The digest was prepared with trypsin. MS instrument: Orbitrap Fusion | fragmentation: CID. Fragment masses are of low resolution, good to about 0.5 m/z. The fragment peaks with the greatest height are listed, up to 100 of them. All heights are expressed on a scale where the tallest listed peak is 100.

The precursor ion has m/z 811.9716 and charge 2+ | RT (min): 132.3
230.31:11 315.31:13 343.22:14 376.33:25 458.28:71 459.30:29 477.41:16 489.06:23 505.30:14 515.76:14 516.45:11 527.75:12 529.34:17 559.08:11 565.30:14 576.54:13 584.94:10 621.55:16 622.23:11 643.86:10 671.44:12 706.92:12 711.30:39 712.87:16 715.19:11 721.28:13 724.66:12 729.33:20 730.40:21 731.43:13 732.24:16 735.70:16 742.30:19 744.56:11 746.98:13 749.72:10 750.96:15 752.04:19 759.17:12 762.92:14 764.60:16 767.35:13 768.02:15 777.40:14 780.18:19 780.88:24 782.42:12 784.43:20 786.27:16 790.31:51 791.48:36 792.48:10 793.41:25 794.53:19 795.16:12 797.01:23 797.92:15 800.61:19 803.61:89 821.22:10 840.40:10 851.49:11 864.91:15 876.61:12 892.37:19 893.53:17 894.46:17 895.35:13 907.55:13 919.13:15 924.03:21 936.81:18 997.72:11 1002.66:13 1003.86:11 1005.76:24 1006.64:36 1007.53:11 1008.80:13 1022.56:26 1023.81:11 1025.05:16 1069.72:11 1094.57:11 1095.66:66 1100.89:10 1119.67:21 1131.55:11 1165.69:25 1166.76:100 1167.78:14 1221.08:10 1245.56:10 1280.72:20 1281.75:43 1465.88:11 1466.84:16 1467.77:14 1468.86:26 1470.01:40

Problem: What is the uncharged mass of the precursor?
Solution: The neutral mass is 1621.929 Da, from (m/z − 1.00728) × 2.

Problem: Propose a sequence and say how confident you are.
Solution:
1. (tmt)-IDASLYLITTGAR (99%)

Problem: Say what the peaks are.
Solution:
| m/z | ion |
|---|---|
| 505.30 | y5 |
| 894.46 | y8 |
| 1094.57 | y10 |
| 1165.69 | y11 |
| 1280.72 | y12 |
| 343.22 | b1 |
| 458.28 | b2 |
| 529.34 | b3 |
| 729.33 | b5 |
| 892.37 | b6 |
| 1005.76 | b7 |
| 711.30 | b5-H2O |
| 315.31 | a1 |
| 459.30 | b2 13C |

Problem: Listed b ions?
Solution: b1, b2, b3, b5, b6 and b7.